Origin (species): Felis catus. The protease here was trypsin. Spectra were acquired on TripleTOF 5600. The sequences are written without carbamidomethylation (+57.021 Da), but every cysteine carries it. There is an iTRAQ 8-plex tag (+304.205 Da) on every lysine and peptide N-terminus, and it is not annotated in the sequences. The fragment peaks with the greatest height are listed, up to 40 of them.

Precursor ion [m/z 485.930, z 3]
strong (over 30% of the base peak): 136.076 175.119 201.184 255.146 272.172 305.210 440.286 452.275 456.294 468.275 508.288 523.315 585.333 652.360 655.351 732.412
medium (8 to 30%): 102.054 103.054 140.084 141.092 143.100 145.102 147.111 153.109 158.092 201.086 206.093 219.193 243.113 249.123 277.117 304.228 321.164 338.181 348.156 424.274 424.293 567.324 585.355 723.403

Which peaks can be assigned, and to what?
- y1 +R, 175.119
- y2 +Y, 338.181
- y4 +GL, 508.288
- y5 +F, 655.351
- b1 +Y, 468.275
- y1-NH3, 158.092
- a1, 440.286
- E immonium, 102.054
- Y immonium, 136.076
- cleaved tag, 305.210

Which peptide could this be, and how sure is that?
YEGFFGLYR
Conf.: strong, 90%

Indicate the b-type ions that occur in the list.
b1.

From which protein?
EF-hand domain-containing protein (SLC25A13, A0ABI7WB65), residues 400 to 408; it is shared, with other genes numbering 1.

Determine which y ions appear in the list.
y1, y2, y4 and y5.